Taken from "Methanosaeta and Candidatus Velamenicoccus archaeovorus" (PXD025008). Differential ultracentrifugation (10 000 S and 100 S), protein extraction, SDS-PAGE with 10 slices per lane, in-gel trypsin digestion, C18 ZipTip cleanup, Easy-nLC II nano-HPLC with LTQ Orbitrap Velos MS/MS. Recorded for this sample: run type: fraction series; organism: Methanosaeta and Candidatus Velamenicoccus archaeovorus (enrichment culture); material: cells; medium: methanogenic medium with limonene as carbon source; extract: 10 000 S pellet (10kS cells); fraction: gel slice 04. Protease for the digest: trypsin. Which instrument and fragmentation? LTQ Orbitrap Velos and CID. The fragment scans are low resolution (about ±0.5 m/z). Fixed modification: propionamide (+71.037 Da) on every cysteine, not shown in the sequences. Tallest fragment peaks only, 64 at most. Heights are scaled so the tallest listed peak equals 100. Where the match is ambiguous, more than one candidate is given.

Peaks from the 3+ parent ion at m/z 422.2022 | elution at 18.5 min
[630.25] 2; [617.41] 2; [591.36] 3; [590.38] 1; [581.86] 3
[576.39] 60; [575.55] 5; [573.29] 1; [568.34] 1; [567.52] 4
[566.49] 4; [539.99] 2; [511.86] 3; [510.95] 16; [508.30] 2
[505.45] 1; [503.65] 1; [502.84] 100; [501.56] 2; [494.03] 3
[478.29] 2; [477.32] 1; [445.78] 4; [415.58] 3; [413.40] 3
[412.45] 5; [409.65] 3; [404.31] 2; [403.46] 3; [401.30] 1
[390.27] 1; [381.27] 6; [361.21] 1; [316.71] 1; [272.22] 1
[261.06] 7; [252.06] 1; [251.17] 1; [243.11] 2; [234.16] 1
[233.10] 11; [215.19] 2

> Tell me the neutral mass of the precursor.
1263.585 Da [(m/z − 1.00728) × 3].

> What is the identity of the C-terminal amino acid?
Arginine, R.

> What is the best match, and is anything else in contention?
IFNEERDGER (prob. 99%)

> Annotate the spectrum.
381.27 is y6++ | 445.78 is y7++ | 502.84 is y8++ | 576.39 is y9++ | 261.06 is b2+ | 233.10 is a2+

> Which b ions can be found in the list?
b2.